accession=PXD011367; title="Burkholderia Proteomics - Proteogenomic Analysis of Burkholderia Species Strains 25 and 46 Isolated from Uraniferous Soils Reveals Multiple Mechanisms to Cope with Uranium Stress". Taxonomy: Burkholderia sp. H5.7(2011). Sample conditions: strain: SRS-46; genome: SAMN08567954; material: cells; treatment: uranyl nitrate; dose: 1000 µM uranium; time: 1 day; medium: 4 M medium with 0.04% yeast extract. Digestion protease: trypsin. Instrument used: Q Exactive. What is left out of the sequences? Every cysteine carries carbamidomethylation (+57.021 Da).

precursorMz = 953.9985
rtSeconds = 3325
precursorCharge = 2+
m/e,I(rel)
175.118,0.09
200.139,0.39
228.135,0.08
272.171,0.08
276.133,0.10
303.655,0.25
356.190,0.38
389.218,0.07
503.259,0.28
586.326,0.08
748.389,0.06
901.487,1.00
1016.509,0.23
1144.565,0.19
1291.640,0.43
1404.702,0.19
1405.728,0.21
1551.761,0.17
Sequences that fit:
1. NIQFIFQDPFASLNPR (99%)
Mods: none; Theoretical neutral mass: 1905.9737 Da; Precursor error: +4.6 ppm; Matched intensity: 88%; Bond coverage: 10 of 15; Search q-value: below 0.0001; Residues the ladder does not order: N1-I2, P9-A11, S12-N14
Explained peaks: 901.487 y8+; 1291.640 y11+; 200.139 a2+; 356.190 b3+; 503.259 b4+; 1016.509 y9+; 1144.565 y10+; 1404.702 y12+; 1551.761 y13+; 276.133 int(QF); 175.118 y1+; 586.326 y5+; 228.135 b2+; 272.171 y2+; 389.218 int(IQF)